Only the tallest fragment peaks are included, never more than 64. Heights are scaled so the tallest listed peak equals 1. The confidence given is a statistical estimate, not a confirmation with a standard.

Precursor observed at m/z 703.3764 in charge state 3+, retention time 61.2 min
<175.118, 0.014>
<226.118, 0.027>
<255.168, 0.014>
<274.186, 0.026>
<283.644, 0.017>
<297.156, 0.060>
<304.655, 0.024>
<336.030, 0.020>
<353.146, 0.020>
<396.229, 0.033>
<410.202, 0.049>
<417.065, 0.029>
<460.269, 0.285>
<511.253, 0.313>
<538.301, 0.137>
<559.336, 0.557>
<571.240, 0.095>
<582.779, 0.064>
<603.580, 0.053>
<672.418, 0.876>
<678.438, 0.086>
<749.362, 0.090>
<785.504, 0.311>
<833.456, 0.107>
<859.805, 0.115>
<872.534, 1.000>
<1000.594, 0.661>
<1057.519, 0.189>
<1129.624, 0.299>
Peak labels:
175.118	y(1) +R
274.186	y(2) +V
460.269	y(3) +W
559.336	y(4) +V
672.418	y(5) +L
785.504	y(6) +L
872.534	y(7) +S
1000.594	y(8) +Q
1129.624	y(9) +E
538.301	b(6)
226.118	internal PQ
297.156	internal APQ
511.253	internal PQAVD
Sequence: AAPQAVDPASAEQSLLVWVR
ID confidence: very strong
Modified residues: none | Chemical formula: C94H150N26O29 | Calculated monoisotopic mass: 2107.1062 Da | Mass error: +0.6 ppm | Intensity explained: 82% | Backbone bonds with an ion: 10 of 19 | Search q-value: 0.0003 | Source protein: Branched-chain amino acid ABC transporter,permease component (livH, A0AAI9ELF1) | Residues: 29-48 | Protein's organism: Clavibacter nebraskensis | Precursor neutral mass: 2107.107 Da | Stretches of unproven order: A1-V6, D7-A11

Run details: The sample comes from Clavibacter nebraskensis NCPPB 2581. Recorded for this sample: material: bacterial secretome; strain: DOAB232 (weakly aggressive); medium: tomato xylem sap (non-host). Enzyme: trypsin. MS used: Q Exactive.